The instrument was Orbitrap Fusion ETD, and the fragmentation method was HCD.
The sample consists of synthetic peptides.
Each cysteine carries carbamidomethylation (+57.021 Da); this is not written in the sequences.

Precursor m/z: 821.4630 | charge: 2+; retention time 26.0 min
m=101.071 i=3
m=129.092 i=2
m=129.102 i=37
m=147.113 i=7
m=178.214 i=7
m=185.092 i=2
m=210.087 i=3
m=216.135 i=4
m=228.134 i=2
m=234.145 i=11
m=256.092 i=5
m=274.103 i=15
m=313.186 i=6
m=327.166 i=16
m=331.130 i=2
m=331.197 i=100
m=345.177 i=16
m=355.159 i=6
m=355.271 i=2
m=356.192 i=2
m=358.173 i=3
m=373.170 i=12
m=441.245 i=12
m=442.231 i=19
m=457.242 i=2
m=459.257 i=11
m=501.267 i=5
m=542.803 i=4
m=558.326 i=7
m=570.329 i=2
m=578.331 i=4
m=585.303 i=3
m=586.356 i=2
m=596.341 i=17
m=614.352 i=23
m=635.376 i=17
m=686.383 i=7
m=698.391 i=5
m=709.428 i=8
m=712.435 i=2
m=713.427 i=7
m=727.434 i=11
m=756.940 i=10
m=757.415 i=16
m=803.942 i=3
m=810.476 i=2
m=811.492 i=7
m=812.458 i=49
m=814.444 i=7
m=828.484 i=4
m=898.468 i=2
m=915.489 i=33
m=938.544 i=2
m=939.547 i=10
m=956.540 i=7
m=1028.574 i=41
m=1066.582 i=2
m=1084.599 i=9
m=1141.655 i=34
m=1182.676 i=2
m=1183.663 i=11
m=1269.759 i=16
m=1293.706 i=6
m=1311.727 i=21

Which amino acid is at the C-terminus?
Lysine, written K.

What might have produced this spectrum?
ESGVKIITQQVQPSK
Match confidence: near certain, 99%
Lower-ranked matches: none in contention

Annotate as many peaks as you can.
101.071 -> Imm-Q; 129.102 -> y1-18; 147.113 -> y1; 185.092 -> internal PS; 216.135 -> y2-18; 228.134 -> internal QV; 234.145 -> y2; 256.092 -> b3-18; 274.103 -> b3; 313.186 -> y3-18; 331.197 -> y3; 345.177 -> a4; 355.159 -> b4-18; 355.271 -> internal KII; 356.192 -> internal QQV; 358.173 -> internal TQQ; 373.170 -> b4; 441.245 -> y4-18; 442.231 -> y4-17; 457.242 -> internal TQQV; 459.257 -> y4; 501.267 -> b5; 542.803 -> b10^2; 558.326 -> y5; 586.356 -> a6; 596.341 -> b6-18; 614.352 -> b6; 635.376 -> y11^2; 686.383 -> y6; 709.428 -> b7-18; 713.427 -> y13^2; 727.434 -> b7; 756.940 -> y14^2; 810.476 -> b8-18; 812.458 -> prec-18^2; 814.444 -> y7; 828.484 -> b8; 898.468 -> y8-17; 915.489 -> y8; 956.540 -> b9; 1028.574 -> y9; 1066.582 -> b10-18; 1084.599 -> b10; 1141.655 -> y10; 1183.663 -> b11; 1269.759 -> y11; 1293.706 -> b12-18; 1311.727 -> b12

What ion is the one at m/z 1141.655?
The peak at m/z 1141.655 is assigned to y10, which represents the last 10 residues (IITQQVQPSK), charge 1+.